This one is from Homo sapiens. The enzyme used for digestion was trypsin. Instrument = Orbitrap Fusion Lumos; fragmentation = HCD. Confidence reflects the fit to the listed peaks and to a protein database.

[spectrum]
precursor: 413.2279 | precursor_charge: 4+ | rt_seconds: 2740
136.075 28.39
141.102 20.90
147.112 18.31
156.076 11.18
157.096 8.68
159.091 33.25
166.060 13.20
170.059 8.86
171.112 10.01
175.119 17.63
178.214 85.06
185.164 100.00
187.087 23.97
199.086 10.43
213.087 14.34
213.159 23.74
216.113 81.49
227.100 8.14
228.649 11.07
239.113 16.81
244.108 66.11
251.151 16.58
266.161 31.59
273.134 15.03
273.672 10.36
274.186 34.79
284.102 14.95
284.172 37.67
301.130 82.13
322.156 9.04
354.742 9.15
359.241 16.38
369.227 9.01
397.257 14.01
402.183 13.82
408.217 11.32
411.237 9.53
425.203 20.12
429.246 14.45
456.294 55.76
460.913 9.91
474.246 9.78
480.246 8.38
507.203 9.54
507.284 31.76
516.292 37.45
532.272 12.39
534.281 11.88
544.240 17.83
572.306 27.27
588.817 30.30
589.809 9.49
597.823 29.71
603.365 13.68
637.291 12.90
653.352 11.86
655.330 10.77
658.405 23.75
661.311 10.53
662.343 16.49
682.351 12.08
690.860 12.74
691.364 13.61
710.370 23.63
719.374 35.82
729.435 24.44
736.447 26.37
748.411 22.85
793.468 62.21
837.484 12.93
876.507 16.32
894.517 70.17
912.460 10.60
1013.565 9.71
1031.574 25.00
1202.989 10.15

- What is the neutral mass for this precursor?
  The expression (m/z − 1.00728) × 4 evaluates to 1648.882 Da.

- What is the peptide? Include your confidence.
  IVGWYHTGPK[GG]LHK, very strong, 99%

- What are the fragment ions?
  136.075: imm. Y, 147.112: y1, 159.091: imm. W, 185.164: a2, 213.159: b2, 266.161: y2-H2O, 284.172: y2, 397.257: y3, 460.913: y10+++, 507.284: y8-H2O++, 516.292: y8++, 588.817: y9-H2O++, 597.823: y9++, 682.351: y10-NH3++, 690.860: y10++, 691.364: y10++ M+1, 710.370: y11-H2O++, 719.374: y11++, 736.447: y5, 793.468: y6, 876.507: y7-H2O, 894.517: y7, 1013.565: y8-H2O, 1031.574: y8